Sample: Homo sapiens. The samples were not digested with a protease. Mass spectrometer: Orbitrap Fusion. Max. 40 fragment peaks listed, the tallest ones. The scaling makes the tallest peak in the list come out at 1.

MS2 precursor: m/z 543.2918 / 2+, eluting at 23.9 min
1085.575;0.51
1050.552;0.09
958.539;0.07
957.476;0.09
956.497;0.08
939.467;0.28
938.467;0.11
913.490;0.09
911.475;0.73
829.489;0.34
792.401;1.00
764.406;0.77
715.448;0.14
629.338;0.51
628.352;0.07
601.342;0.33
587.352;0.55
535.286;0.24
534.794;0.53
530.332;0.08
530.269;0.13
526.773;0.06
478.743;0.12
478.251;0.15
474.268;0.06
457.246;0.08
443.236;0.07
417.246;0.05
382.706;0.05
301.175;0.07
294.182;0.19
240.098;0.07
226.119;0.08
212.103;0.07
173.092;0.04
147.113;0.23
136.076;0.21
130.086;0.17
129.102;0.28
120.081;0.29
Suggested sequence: ATNRSVYFK (99%)
Formula: C49H76N14O14
Theoretical neutral mass: 1084.5665 Da
Precursor mass error: +2.3 ppm
Share of listed intensity explained: 65%
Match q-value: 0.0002
Protein: Nuclear pore complex protein Nup153 (NUP153, P49790)
Residues: 376-384
Species: Homo sapiens
Measured neutral mass: 1084.569 Da
Assignments: 792.40 [b7+]; 764.41 [a7+]; 911.48 [a8+]; 1085.58 [prec+]; 629.34 [b6+]; 601.34 [a6+]; 120.08 [Imm-F]; 939.47 [b8+]; 129.10 [y1-H2O+]; 147.11 [y1+]; 136.08 [Imm-Y]; 294.18 [y2+]; 130.09 [y1-NH3+]; 530.27 [b5+]; 913.49 [y7+]; 457.25 [y3+]; 443.24 [b4+]; 173.09 [b2+]
Looks chimeric with: QENKGLREI [z=2] - 417.25 [y3+]; 530.33 [y4+]; 587.35 [y5+]; 715.45 [y6+]; 829.49 [y7+]; 958.54 [y8+]